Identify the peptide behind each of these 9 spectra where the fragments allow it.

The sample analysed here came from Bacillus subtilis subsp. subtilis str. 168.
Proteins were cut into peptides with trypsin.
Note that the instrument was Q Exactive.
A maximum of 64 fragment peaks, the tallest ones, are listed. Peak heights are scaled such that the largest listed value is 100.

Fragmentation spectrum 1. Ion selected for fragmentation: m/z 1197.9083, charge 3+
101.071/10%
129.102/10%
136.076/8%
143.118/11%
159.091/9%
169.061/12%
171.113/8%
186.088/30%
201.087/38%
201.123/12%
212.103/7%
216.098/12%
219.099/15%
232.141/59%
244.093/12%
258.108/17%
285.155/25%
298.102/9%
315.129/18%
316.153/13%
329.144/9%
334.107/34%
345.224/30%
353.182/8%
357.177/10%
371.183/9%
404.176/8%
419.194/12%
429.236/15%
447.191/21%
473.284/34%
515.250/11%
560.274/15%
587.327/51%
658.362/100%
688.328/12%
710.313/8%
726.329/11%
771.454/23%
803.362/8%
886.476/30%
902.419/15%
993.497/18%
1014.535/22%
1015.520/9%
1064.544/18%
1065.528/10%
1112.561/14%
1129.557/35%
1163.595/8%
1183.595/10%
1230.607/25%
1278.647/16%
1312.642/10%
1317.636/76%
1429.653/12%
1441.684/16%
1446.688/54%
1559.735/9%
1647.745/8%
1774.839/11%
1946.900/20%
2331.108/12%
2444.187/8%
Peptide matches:
1. SGGAELAQRLEAEGYDWIKQELGIEDETVGQEA (90%)
Protein's organism: Bacillus subtilis
Annotation: [(101.071, "imm. Q"), (136.076, "imm. Y"), (159.091, "imm. W"), (201.087, "y2-H2O+"), (219.099, "y2+"), (329.144, "y3-H2O+"), (404.176, "y4+"), (515.250, "b6+"), (1112.561, "b11+"), (1183.595, "b12+"), (1312.642, "b13+"), (1647.745, "b16+"), (1946.900, "b18+")]
Probably mixed in: M[Oxidation]SDLLQDVNQQLDQTANTLESTDQDIANQIRG, 3+, precursor 1197.57. Ions: y2+ 232.141, y3+ 345.224, y6+ 658.362, y10+ 1129.557, y11+ 1230.607, y12+ 1317.636, y16+ 1774.839

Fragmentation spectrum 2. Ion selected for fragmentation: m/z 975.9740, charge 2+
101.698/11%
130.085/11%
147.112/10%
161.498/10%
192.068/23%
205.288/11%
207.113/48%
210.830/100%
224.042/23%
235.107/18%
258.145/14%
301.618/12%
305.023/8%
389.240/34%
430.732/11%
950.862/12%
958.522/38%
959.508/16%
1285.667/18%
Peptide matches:
1. SFNDTTGNGVGDLNGIIEK (90%)
Protein's organism: Bacillus subtilis
Annotation: [(130.085, "y1-NH3+"), (147.112, "y1+"), (207.113, "a2+"), (235.107, "b2+"), (258.145, "y2-H2O+"), (389.240, "y3+"), (958.522, "y9+"), (1285.667, "y13+")]

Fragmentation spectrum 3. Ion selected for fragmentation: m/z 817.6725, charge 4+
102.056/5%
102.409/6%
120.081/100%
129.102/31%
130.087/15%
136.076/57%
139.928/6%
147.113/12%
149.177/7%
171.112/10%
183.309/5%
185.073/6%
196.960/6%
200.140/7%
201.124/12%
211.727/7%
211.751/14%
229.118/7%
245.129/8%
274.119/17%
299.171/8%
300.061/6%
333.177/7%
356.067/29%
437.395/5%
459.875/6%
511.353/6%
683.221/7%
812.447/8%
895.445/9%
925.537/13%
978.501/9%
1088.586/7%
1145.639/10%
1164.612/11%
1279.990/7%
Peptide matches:
1. KVGLIDADIYGFSVPDM[Oxidation]MGITVRPTIEGEK (45%)
2. KVGLIDADIYGFSVPDMM[Oxidation]GITVRPTIEGEK (45%)
Same sequence; the site is what is uncertain.
Protein's organism: Bacillus subtilis
Annotation, assuming the first: [(102.056, "imm. E"), (120.081, "imm. F"), (129.102, "y1-H2O+"), (130.087, "y1-NH3+"), (136.076, "imm. Y"), (147.113, "y1+"), (171.112, "int(GL)"), (201.124, "int(TV)"), (229.118, "int(ID)"), (333.177, "y3+"), (511.353, "b5+"), (812.447, "b8+"), (895.445, "y16++"), (925.537, "b9+"), (1088.586, "b10+"), (1145.639, "b11+")]

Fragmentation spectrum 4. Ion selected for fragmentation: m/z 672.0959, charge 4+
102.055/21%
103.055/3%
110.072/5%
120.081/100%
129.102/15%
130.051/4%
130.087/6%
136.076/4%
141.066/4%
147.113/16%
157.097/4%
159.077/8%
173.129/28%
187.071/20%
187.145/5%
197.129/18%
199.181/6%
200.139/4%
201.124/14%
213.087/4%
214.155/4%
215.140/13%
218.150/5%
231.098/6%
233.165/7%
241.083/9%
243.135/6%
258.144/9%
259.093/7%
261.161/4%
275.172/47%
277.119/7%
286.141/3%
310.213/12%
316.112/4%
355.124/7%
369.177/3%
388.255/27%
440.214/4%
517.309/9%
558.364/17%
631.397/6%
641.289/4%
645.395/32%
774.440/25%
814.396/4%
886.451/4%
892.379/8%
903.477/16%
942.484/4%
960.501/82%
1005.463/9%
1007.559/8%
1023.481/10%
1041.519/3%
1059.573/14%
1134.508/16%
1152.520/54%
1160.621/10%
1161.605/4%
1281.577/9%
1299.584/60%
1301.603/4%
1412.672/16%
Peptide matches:
1. EENIEHGTIEFIITVGEESGLIGAK (99%)
Protein's organism: Bacillus subtilis
Annotation: [(102.055, "a1+"), (110.072, "imm. H"), (120.081, "imm. F"), (129.102, "y1-H2O+"), (130.087, "y1-NH3+"), (141.066, "int(GT-H2O)"), (147.113, "y1+"), (157.097, "int(VG)"), (159.077, "int(GT)"), (187.071, "int(GE)"), (187.145, "int(TI-CO)"), (197.129, "int(TI-H2O)"), (200.139, "y2-H2O+"), (201.124, "y2-NH3+"), (215.140, "int(TI)"), (218.150, "y2+"), (231.098, "a2+"), (233.165, "int(FI-CO)"), (241.083, "b2-H2O+"), (243.135, "int(IE)"), (258.144, "y3-NH3+"), (259.093, "b2+"), (261.161, "int(FI)"), (275.172, "y3+"), (277.119, "int(EF)"), (286.141, "int(VGE)"), (316.112, "int(GEE)"), (355.124, "b3-H2O+"), (388.255, "y4+"), (558.364, "y6+"), (641.289, "b11-H2O++"), (645.395, "y7+"), (774.440, "y8+"), (886.451, "y9-NH3+"), (892.379, "b8-H2O+"), (903.477, "y9+"), (942.484, "y10-H2O+"), (960.501, "y10+"), (1005.463, "b9-H2O+"), (1023.481, "b9+"), (1059.573, "y11+"), (1134.508, "b10-H2O+"), (1152.520, "b10+"), (1160.621, "y12+"), (1281.577, "b11-H2O+"), (1299.584, "b11+"), (1412.672, "b12+")]

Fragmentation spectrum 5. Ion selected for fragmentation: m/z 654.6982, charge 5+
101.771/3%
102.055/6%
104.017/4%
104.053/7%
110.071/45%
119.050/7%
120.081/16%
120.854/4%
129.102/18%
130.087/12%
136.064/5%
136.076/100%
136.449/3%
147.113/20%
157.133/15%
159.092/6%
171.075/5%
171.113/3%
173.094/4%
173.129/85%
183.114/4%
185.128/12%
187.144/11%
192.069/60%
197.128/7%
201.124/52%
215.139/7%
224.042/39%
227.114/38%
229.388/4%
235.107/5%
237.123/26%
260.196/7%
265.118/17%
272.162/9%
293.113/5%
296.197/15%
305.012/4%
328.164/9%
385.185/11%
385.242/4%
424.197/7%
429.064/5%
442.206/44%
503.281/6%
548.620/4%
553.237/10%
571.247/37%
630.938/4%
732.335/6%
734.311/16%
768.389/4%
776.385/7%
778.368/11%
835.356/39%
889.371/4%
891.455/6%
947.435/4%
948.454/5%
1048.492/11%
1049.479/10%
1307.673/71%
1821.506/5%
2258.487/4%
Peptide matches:
1. ISIAYDMHVGDEQEHLHNMTITYEGGTHA (90%)
Protein's organism: Bacillus subtilis
Annotation: [(102.055, "imm. E"), (104.053, "imm. M"), (110.071, "imm. H"), (136.076, "imm. Y"), (157.133, "int(IA-CO)"), (173.129, "a2+"), (183.114, "b2-H2O+"), (185.128, "int(IA)"), (187.144, "int(TI-CO)"), (197.128, "int(TI-H2O)"), (201.124, "b2+"), (215.139, "int(TI)"), (227.114, "y2+"), (235.107, "int(AY)"), (237.123, "int(TY-CO)"), (265.118, "int(TY)"), (272.162, "int(SIA)"), (293.113, "int(YE)"), (296.197, "b3-H2O+"), (328.164, "y3+"), (385.185, "y4+"), (385.242, "b4+"), (424.197, "y5-H2O+"), (442.206, "y5+"), (553.237, "y6-H2O+"), (571.247, "y6+"), (734.311, "y7+"), (835.356, "y8+"), (948.454, "y9+"), (1049.479, "y10+")]

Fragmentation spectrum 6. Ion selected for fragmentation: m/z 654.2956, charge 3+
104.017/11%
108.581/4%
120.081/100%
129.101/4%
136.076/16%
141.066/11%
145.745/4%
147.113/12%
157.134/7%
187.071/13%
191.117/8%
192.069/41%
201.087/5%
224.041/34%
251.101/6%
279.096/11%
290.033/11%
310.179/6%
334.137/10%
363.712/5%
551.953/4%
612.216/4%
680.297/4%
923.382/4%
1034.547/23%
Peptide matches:
1. ADFAEDYDPTSRPWYK (90%)
Protein's organism: Bacillus subtilis
Annotation: [(120.081, "imm. F"), (129.101, "y1-H2O+"), (136.076, "imm. Y"), (147.113, "y1+"), (187.071, "b2+"), (201.087, "int(AE)"), (251.101, "int(DY-CO)"), (279.096, "int(DY)"), (310.179, "y2+"), (334.137, "b3+"), (1034.547, "y8+")]

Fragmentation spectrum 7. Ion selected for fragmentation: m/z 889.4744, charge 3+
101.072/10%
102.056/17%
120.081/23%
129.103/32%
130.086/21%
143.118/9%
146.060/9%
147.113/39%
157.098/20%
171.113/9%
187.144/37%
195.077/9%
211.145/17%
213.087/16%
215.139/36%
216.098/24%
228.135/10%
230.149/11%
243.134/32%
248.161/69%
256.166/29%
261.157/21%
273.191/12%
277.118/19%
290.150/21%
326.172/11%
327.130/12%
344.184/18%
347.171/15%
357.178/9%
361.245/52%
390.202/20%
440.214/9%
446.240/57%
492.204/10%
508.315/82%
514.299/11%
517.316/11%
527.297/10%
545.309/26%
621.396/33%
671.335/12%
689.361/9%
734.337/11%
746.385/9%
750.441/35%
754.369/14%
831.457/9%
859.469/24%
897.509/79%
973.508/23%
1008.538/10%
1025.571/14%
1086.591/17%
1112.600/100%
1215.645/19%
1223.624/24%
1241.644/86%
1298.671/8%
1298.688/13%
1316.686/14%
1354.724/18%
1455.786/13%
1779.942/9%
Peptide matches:
1. VGVWVGSGIGGLETLESQFEIFLTK (99%)
Protein's organism: Bacillus subtilis
Annotation: [(101.072, "imm. Q"), (102.056, "imm. E"), (120.081, "imm. F"), (129.103, "a2+"), (130.086, "y1-NH3+"), (143.118, "int(GI-CO)"), (147.113, "y1+"), (157.098, "b2+"), (171.113, "int(GI)"), (187.144, "int(TL-CO)"), (215.139, "int(TL)"), (216.098, "int(SQ)"), (228.135, "int(GIG)"), (230.149, "y2-H2O+"), (243.134, "int(LE)"), (248.161, "y2+"), (256.166, "b3+"), (277.118, "int(FE)"), (326.172, "int(LET-H2O)"), (344.184, "int(LET)"), (357.178, "int(GGLE)"), (361.245, "y3+"), (390.202, "int(FEI)"), (508.315, "y4+"), (621.396, "y5+"), (750.441, "y6+"), (897.509, "y7+"), (1008.538, "y8-NH3+"), (1025.571, "y8+"), (1112.600, "y9+"), (1223.624, "y10-H2O+"), (1241.644, "y10+"), (1354.724, "y11+"), (1455.786, "y12+")]

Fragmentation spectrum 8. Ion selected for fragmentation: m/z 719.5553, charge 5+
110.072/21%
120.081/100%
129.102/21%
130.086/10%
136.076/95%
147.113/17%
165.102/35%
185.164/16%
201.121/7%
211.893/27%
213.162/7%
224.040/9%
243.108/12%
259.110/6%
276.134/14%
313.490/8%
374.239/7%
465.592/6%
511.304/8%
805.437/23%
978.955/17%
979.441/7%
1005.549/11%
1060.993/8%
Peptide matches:
1. FQFDKDKEAVHSYFVDYINQNTVFFHNLK (90%)
Protein's organism: Bacillus subtilis
Annotation: [(110.072, "imm. H"), (120.081, "imm. F"), (129.102, "y1-H2O+"), (130.086, "y1-NH3+"), (136.076, "imm. Y"), (147.113, "y1+"), (243.108, "int(NQ)"), (259.110, "b2-NH3+"), (276.134, "b2+"), (374.239, "y3+"), (805.437, "y6+"), (978.955, "b16++"), (1005.549, "y8+")]

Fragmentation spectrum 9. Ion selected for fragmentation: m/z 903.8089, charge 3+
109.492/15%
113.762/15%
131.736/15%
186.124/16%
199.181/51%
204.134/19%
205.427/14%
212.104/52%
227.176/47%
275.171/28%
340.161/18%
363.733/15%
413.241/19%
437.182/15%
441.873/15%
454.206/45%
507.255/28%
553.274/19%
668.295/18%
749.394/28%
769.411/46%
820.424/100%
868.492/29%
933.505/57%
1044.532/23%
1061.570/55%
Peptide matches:
1. IIEGLNEVIDPNQNVQIALETMAGK (90%)
Protein's organism: Bacillus subtilis
Annotation: [(186.124, "y2-H2O+"), (199.181, "a2+"), (204.134, "y2+"), (212.104, "int(PN)"), (227.176, "b2+"), (275.171, "y3+"), (340.161, "int(PNQ)"), (413.241, "b4+"), (454.206, "int(PNQN)"), (507.255, "y5+"), (553.274, "int(PNQNV)"), (749.394, "y7+"), (769.411, "b7+"), (820.424, "y8+"), (868.492, "b8+"), (933.505, "y9+"), (1044.532, "y10-NH3+"), (1061.570, "y10+")]